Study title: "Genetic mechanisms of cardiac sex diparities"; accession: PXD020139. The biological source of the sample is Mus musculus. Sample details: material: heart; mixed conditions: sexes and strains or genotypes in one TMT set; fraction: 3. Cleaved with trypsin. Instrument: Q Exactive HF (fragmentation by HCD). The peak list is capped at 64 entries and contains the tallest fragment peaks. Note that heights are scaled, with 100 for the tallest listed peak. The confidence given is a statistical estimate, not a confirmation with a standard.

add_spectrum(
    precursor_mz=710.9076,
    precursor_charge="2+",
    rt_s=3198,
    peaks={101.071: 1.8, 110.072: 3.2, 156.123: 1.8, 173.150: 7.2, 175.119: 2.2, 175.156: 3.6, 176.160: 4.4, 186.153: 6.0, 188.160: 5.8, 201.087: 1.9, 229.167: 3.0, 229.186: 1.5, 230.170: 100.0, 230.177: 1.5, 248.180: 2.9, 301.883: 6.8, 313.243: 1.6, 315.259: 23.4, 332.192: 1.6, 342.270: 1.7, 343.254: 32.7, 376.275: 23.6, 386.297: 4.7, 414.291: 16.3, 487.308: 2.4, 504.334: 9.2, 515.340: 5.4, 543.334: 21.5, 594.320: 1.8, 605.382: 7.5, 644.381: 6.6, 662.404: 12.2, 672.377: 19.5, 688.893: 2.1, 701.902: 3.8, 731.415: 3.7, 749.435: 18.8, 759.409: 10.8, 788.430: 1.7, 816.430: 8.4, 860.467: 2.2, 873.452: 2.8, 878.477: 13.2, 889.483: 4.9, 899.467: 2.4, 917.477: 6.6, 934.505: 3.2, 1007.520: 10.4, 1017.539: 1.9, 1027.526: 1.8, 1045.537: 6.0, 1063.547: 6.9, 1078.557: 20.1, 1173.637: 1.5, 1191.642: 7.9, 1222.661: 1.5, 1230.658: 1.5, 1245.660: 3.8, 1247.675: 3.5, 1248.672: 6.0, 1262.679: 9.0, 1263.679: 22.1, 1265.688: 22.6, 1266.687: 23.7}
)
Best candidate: [TMT6plex]-LAEESGTQK[TMT6plex]
Certainty: secure, 99%
Modifications: a TMT 6/10/11-plex tag on the N-terminus and a TMT 6/10/11-plex tag on K9; Precursor error: +2.2 ppm; Bonds covered: 8 of 8; Source protein: Titin (Ttn, A2ASS6); Precursor neutral mass: 1419.801 Da; Residues whose order the peaks leave open: none
Assigned peaks: intact tag (230.170) | b1 (343.254) | y1 (376.275) | a1 (315.259) | b3 (543.334) | y8 (1078.557) | b4 (672.377) | y5 (749.435) | b2 (414.291) | y6 (878.477) | y4 (662.404) | b5 (759.409) | y7 (1007.520) | y2 (504.334) | b6 (816.430) | y3 (605.382) | b7 (917.477) | a4 (644.381) | b8 (1045.537) | a3 (515.340) | a7 (889.483) | a2 (386.297) | precursor-H2O^2+ (701.902) | a5 (731.415) | b7-H2O (899.467) | y2-NH3 (487.308) | y6-H2O (860.467) | a8 (1017.539) | int AE (201.087) | b8-H2O (1027.526) | Imm-Q (101.071) | a6 (788.430)